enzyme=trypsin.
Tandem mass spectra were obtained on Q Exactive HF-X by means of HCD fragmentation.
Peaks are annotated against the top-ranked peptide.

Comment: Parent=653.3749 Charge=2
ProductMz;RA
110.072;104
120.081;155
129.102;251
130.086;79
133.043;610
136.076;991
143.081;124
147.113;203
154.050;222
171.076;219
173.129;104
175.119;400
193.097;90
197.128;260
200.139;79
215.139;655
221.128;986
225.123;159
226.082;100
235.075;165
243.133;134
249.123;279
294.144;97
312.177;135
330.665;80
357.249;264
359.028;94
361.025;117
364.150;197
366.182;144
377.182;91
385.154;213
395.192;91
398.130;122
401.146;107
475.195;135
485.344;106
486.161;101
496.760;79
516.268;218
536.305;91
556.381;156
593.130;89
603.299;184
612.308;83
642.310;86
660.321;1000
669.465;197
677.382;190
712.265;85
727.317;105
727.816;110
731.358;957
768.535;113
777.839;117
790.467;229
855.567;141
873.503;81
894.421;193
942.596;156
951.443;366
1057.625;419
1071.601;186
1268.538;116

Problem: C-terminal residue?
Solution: It is lysine (K).

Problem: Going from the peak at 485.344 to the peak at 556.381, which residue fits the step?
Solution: Gap: 71.037 | Match: alanine (A) | Residue mass: 71.037

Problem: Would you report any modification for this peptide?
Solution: No, nothing to report.

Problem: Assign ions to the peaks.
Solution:
  147.113 y1 +K
  357.249 y3 +PL
  485.344 y4 +K
  556.381 y5 +A
  669.465 y6 +I
  768.535 y7 +V
  855.567 y8 +S
  942.596 y9 +S
  1057.625 y10 +D
  249.123 b2 +TF
  364.150 b3 +D
  129.102 y1-H2O
  130.086 y1-NH3
  221.128 a2
  120.081 F immonium

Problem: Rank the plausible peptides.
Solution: TFDSSVIAKPLK [0.99]

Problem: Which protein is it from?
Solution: Uncharacterized conserved protein (A0A0F7SRJ1), residues 425 to 436.